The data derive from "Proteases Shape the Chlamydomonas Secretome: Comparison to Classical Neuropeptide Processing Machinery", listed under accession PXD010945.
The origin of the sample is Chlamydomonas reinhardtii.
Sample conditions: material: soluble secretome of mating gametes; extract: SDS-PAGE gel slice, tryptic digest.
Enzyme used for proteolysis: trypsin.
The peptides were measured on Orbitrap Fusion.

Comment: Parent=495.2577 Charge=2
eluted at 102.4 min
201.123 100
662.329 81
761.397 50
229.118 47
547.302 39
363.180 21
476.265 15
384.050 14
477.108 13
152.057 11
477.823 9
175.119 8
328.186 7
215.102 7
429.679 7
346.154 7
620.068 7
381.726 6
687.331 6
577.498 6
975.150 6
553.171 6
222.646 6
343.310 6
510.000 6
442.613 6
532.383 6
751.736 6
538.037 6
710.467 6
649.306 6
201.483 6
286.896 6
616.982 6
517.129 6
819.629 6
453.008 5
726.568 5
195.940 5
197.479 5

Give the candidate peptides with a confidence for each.
1. DLVDAIMGR - 0.99

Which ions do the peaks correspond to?
y1+	175.119
a2+	201.123
internal-VD	215.102
b2+	229.118
b3+	328.186
y3-NH3+	346.154
y3+	363.180
y4+	476.265
y5+	547.302
y6+	662.329
y7+	761.397

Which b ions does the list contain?
b2 and b3.

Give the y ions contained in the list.
y1, y3, y4, y5, y6 and y7.